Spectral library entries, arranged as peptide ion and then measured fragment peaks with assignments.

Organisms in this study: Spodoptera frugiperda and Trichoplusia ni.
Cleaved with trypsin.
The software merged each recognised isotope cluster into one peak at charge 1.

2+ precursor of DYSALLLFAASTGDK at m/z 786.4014
#1 110.0715 11
#2 120.0810 34 (imm. F)
#3 129.1026 23 (y1-H2O)
#4 130.0497 6
#5 130.0866 13 (y1-NH3)
#6 136.0759 83 (imm. Y)
#7 145.0759 6
#8 147.1130 24 (y1)
#9 159.0766 10 (int SA)
#10 175.1192 12
#11 183.1131 6
#12 183.1495 5
#13 185.1286 9 (int AL)
#14 199.1808 11 (int LL-CO)
#15 201.1236 32
#16 219.1130 10 (int FA)
#17 227.1759 12 (int LL)
#18 229.1180 21
#19 233.0923 7
#20 233.1645 7 (int LF-CO)
#21 251.1028 100 (a2)
#22 254.1502 9 (int SAL-H2O)
#23 261.1607 11 (int LF)
#24 262.1388 15 (y2)
#25 272.1603 19 (int SAL)
#26 279.0977 40 (b2)
#27 283.1448 15
#28 304.1300 11
#29 310.1760 12
#30 311.1405 10
#31 319.1616 32 (y3)
#32 332.1953 8 (int LFA)
#33 347.1574 12
#34 348.1192 76 (b3-H2O)
#35 366.1295 19 (b3)
#36 367.2340 10
#37 369.1750 10
#38 385.2451 12 (int SALL)
#39 387.1878 9
#40 392.1837 12
#41 419.1564 58 (b4-H2O)
#42 420.2095 38 (y4)
#43 434.1938 5
#44 437.1672 22 (b4)
#45 440.2633 10
#46 454.1941 6
#47 473.2400 6
#48 487.2180 8
#49 489.2316 5 (y5-H2O)
#50 505.2287 7
#51 507.2415 51 (y5)
#52 522.2568 6 (a5)
#53 532.2415 6 (b5-H2O)
#54 550.2513 24 (b5)
#55 578.2767 47 (y6)
#56 636.2960 8
#57 649.3155 45 (y7)
#58 663.3323 11 (b6)
#59 796.3834 71 (y8)
#60 808.3462 8
#61 909.4660 63 (y9)
#62 921.4357 11
#63 1022.5554 44 (y10)
#64 1135.6388 16 (y11)
Confidence: very high

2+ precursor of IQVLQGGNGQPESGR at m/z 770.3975
#1 131.1179 18
#2 158.0925 1 (y1-NH3)
#3 175.1189 5 (y1)
#4 183.1128 1
#5 185.1647 5 (int VL-CO)
#6 186.0874 1 (int QG)
#7 200.1393 4 (int QV-CO)
#8 208.0966 3
#9 213.1596 4 (int VL)
#10 214.1544 3 (a2)
#11 225.1232 15 (b2-NH3)
#12 227.1026 1 (int PE)
#13 228.1341 5 (int QV)
#14 232.1403 5 (y2)
#15 242.1498 100 (b2)
#16 296.1961 1
#17 299.1710 2 (int LQG)
#18 302.1436 1 (y3-NH3)
#19 306.1810 1
#20 319.1721 15 (y3)
#21 323.2076 2 (b3-H2O)
#22 324.1908 3 (b3-NH3)
#23 340.1248 1
#24 341.2180 50 (b3)
#25 353.1815 1
#26 355.2338 2
#27 370.2093 1
#28 397.1461 3
#29 414.1727 2
#30 426.3074 2 (a4)
#31 448.2151 2 (y4)
#32 451.2652 1
#33 452.2526 1
#34 454.3032 4 (b4)
#35 469.2779 2 (int QVLQ)
#36 485.2357 3
#37 508.1783 2
#38 510.2296 1
#39 525.2048 1
#40 527.2568 2 (y5-H2O)
#41 528.2415 6 (y5-NH3)
#42 545.2676 40 (y5)
#43 638.2894 1
#44 655.3153 1 (y6-H2O)
#45 656.3037 1 (y6-NH3)
#46 673.3264 2 (y6)
#47 730.3468 9 (y7)
#48 753.3554 1
#49 827.3605 2 (y8-NH3)
#50 844.3900 5 (y8)
#51 901.4105 12 (y9)
#52 940.4229 1 (y10-H2O)
#53 941.4083 5 (y10-NH3)
#54 958.4325 57 (y10)
#55 1052.4443 2
#56 1068.4805 8 (y11-H2O)
#57 1069.4664 17 (y11-NH3)
#58 1086.4915 35 (y11)
#59 1164.5367 4
#60 1182.5527 4 (y12-NH3)
#61 1199.5759 36 (y12)
#62 1281.6195 3 (y13-NH3)
#63 1298.6440 26 (y13)
#64 1408.6899 2 (y14-H2O)
Confidence: very high

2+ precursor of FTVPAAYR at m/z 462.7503
#1 110.0715 8
#2 115.0868 3
#3 120.0810 72 (imm. F)
#4 129.1023 20
#5 130.0864 6
#6 136.0757 6 (imm. Y)
#7 141.1022 5 (int PA-CO)
#8 145.0971 4
#9 147.1127 10
#10 158.0923 4 (y1-NH3)
#11 166.0612 8
#12 169.0972 7 (int PA)
#13 173.0923 3
#14 173.1285 6 (int TV-CO)
#15 175.1190 23 (y1)
#16 176.1070 16
#17 183.1131 3 (int TV-H2O)
#18 183.1492 8
#19 184.1075 2
#20 186.0910 2
#21 199.1804 4
#22 201.1231 3 (int TV)
#23 211.1440 3
#24 212.1027 5
#25 221.1283 18 (a2)
#26 226.1187 3
#27 231.1128 46 (b2-H2O)
#28 233.1647 12
#29 240.1341 10 (int PAA)
#30 244.1659 5
#31 249.1233 13 (b2)
#32 251.1507 3
#33 254.1479 3
#34 261.1567 4
#35 279.1443 5
#36 294.1811 3
#37 308.1591 3
#38 321.1548 5 (y2-NH3)
#39 325.1861 2
#40 330.1806 4 (b3-H2O)
#41 351.2018 4
#42 375.2010 4
#43 403.1981 3 (int PAAY)
#44 405.2653 3
#45 409.2187 7 (y3)
#46 422.2408 8
#47 449.2521 4
#48 480.2561 15 (y4)
#49 498.3401 5
#50 524.2606 3
#51 533.2812 3
#52 537.2657 3
#53 560.2830 7 (y5-NH3)
#54 577.3090 100 (y5)
#55 599.3870 10
#56 647.3096 3
#57 648.2995 6
#58 653.3024 7
#59 665.3234 4
#60 676.3760 15 (y6)
#61 713.4274 6
#62 752.3710 5
#63 777.4272 6 (y7)
#64 812.3914 5
Confidence: very high

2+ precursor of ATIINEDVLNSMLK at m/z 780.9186
#1 110.0716 4
#2 120.0809 6
#3 129.1024 11 (y1-H2O)
#4 130.0865 6 (y1-NH3)
#5 133.0861 8
#6 136.0759 4
#7 145.0971 9 (a2)
#8 147.1129 12 (y1)
#9 155.0815 10 (b2-H2O)
#10 173.0923 20 (b2)
#11 175.1197 7
#12 187.1443 8 (int TI-CO)
#13 199.1806 21 (int II-CO)
#14 201.1239 3
#15 202.0820 3 (int NS)
#16 215.1391 7 (int TI)
#17 223.1434 3
#18 227.1027 5
#19 227.1754 6 (int II)
#20 228.1344 10 (int IN)
#21 240.1711 5
#22 244.0927 9 (int NE)
#23 260.1970 12 (y2)
#24 262.1397 6
#25 268.1656 100 (b3-H2O)
#26 286.1761 16 (b3)
#27 310.2120 3
#28 315.1664 4 (int LNS)
#29 328.1856 3 (int DVL)
#30 333.1219 4 (int NSM)
#31 357.1749 4 (int INE)
#32 359.1195 11 (int NED)
#33 371.2652 4
#34 391.2378 7 (y3)
#35 427.1960 7
#36 441.1614 3
#37 446.2065 4 (int LNSM)
#38 458.1875 9 (int NEDV)
#39 472.2040 4 (int INED)
#40 478.2690 20 (y4)
#41 487.2991 6
#42 526.2542 3
#43 529.2642 3
#44 554.2468 3
#45 571.2725 6
#46 575.2854 5 (y5-NH3)
#47 592.3126 21 (y5)
#48 600.3811 3
#49 650.4620 3
#50 701.4332 4
#51 705.3967 24 (y6)
#52 777.3132 4
#53 788.4631 14
#54 804.4659 15 (y7)
#55 876.3806 6
#56 919.4919 21 (y8)
#57 966.5715 4
#58 972.5821 3
#59 1030.5256 5 (y9-H2O)
#60 1048.5347 18 (y9)
#61 1145.5520 10 (y10-NH3)
#62 1162.5771 41 (y10)
#63 1258.6342 4 (y11-NH3)
#64 1275.6633 19 (y11)
Confidence: very high

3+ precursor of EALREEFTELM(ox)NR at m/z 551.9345
#1 110.0716 13
#2 120.0811 100 (imm. F)
#3 129.1024 18
#4 130.0865 8
#5 136.0758 9
#6 147.1128 13
#7 155.0815 8
#8 157.1337 22
#9 173.0922 8 (a2)
#10 173.1285 6
#11 175.1191 21 (y1)
#12 183.1493 11
#13 185.1285 14
#14 185.1647 7
#15 197.1286 8
#16 199.1806 32
#17 203.1025 6
#18 211.1441 8
#19 213.0868 5
#20 215.1395 6
#21 231.0946 8
#22 258.1448 10
#23 267.1164 5
#24 276.1548 15
#25 289.1617 10 (y2)
#26 340.1875 5
#27 342.1327 6
#28 372.1998 16 (y3-CH4SO)
#29 387.2015 6
#30 415.1973 5 (int REE)
#31 436.1948 18 (y3)
#32 452.2649 13 (b4-H2O)
#33 485.2850 28 (y4-CH4SO)
#34 488.2357 35
#35 549.2814 29 (y4)
#36 581.3041 16 (b5-H2O)
#37 596.3156 8
#38 614.3262 22 (y5-CH4SO)
#39 628.3782 6
#40 658.3438 5
#41 660.3215 5
#42 678.3257 18 (y5)
#43 682.3509 15
#44 691.3224 9
#45 695.3607 8
#46 700.3663 7
#47 710.3464 47 (b6-H2O)
#48 715.3734 18 (y6-CH4SO)
#49 772.3849 7
#50 779.3723 11 (y6)
#51 829.4235 7
#52 847.4339 5 (a7)
#53 857.4149 12 (b7-H2O)
#54 875.4263 9 (b7)
#55 877.3859 58
#56 917.4741 6
#57 919.4576 6
#58 930.4680 6
#59 940.4537 8
#60 958.4658 9 (b8-H2O)
#61 990.4749 12
#62 1041.5073 5
#63 1454.7048 14
#64 1459.7604 7
Confidence: very high